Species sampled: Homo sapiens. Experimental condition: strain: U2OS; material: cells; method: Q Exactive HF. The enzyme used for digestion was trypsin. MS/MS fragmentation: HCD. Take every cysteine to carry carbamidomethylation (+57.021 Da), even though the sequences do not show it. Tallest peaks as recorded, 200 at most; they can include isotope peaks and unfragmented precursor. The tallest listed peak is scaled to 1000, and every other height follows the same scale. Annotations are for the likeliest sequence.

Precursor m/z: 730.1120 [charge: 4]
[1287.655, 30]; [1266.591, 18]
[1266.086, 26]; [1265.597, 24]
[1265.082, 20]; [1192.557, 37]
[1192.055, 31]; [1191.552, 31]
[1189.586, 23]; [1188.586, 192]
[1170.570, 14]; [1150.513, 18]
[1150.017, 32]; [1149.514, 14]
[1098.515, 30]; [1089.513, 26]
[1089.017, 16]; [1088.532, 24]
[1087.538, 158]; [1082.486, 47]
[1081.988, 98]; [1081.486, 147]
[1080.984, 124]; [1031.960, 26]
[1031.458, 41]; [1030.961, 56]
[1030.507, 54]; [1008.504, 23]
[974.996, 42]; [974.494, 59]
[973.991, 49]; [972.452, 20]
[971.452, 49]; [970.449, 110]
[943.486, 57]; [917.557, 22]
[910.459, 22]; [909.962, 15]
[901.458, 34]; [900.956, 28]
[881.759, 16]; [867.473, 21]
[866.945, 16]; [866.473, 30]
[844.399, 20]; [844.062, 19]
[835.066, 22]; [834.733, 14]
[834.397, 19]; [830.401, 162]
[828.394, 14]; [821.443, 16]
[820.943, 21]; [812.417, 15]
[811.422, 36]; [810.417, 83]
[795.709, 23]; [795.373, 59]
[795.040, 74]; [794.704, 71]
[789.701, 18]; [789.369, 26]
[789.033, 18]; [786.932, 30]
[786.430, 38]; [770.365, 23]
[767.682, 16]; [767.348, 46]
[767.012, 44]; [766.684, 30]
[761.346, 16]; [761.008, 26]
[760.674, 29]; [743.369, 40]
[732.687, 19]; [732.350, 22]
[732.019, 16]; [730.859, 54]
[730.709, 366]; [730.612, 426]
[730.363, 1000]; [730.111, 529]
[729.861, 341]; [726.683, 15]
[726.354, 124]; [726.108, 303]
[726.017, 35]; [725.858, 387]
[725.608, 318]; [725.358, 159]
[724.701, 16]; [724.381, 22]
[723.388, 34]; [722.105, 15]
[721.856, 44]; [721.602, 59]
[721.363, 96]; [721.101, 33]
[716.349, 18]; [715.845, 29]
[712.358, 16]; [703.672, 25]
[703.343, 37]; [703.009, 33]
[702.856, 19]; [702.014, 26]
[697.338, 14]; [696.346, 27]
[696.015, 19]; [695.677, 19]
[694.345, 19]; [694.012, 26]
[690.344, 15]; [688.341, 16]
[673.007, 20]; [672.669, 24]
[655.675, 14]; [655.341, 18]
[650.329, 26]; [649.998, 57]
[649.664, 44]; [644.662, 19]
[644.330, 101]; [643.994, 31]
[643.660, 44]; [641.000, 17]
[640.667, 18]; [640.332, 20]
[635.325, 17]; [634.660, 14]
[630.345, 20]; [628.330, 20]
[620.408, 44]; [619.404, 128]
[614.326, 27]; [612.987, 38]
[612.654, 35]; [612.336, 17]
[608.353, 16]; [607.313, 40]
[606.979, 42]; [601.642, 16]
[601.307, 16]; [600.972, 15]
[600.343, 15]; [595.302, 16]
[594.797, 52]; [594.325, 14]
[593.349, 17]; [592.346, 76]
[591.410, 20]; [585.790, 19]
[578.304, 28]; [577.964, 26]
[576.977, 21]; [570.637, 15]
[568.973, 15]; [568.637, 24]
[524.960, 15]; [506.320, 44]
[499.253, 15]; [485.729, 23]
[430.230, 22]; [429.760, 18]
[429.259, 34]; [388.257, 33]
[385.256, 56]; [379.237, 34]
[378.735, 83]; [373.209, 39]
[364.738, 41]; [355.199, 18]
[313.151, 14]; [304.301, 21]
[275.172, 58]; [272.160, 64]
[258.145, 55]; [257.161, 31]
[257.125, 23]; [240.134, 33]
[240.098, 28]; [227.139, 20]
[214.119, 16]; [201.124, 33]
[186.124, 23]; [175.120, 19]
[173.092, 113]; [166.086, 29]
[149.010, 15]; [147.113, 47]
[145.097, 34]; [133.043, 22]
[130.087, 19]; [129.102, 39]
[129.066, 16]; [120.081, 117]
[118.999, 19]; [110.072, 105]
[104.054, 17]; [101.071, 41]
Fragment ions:
147.11: y1 +K
275.17: y2 +Q
388.26: y3 +I
592.35: y5 +GF
723.39: y6 +M
810.42: y7 +S
970.45: y8 +C
485.73: y8 2+
1098.52: y9 +Q
1080.98: y18 2+
1149.51: y19 2+ +H
766.68: y19 3+
506.32: b4
619.40: b5 +I
378.74: b6 2+ +H
429.26: b7 2+ +T
600.34: b10 2+ +GER
786.43: b13 2+ +PFQ
577.96: b14 3+ +C
909.96: b15 2+ +S
606.98: b15 3+
973.99: b16 2+ +Q
649.66: b16 3+
703.01: b17 3+ +C
732.02: b18 3+ +S
1191.55: b20 2+ +MG
794.70: b20 3+
1265.08: b21 2+ +F
129.10: y1-H2O
130.09: y1-NH3
257.16: y2-H2O
258.15: y2-NH3
900.96: b15-H2O 2+
901.46: b15-NH3 2+
1089.02: b18-NH3 2+
591.41: a5
725.36: precursor-H2O 4+
725.61: precursor-NH3 4+
729.86: precursor 4+
101.07: imm(Q)
104.05: imm(M)
110.07: imm(H)
120.08: imm(F)
133.04: imm(C(cam))
379.24: b6 2+ 13C
429.76: b7 2+ 13C
593.35: y5 13C
607.31: b15 3+ 13C
620.41: b5 13C
650.00: b16 3+ 13C
650.33: b16 3+ 13C2
703.34: b17 3+ 13C
703.67: b17 3+ 13C2
725.86: precursor-NH3 4+ 13C
726.11: precursor-NH3 4+ 13C2
726.35: precursor-NH3 4+ 13C3
730.11: precursor 4+ 13C
730.36: precursor 4+ 13C2
730.61: precursor 4+ 13C3
732.35: b18 3+ 13C
732.69: b18 3+ 13C2
767.01: y19 3+ 13C
767.35: y19 3+ 13C2
767.68: y19 3+ 13C3
786.93: b13 2+ 13C
795.04: b20 3+ 13C
795.37: b20 3+ 13C2
795.71: b20 3+ 13C3
811.42: y7 13C
910.46: b15 2+ 13C
971.45: y8 13C
972.45: y8 13C2
974.49: b16 2+ 13C
975.00: b16 2+ 13C2
1081.49: y18 2+ 13C
1081.99: y18 2+ 13C2
1082.49: y18 2+ 13C3
1089.51: b18-NH3 2+ 13C
1150.02: y19 2+ 13C
1150.51: y19 2+ 13C2
1192.06: b20 2+ 13C
1192.56: b20 2+ 13C2
Interpretation: RHVLIHTGERPFQCSQCSMGFIQK at M+1
Confidence in the match: 0.90
Explained intensity: 63%; Bond coverage: 16 of 23; Observed mass: 2916.419 Da (M+1 peak)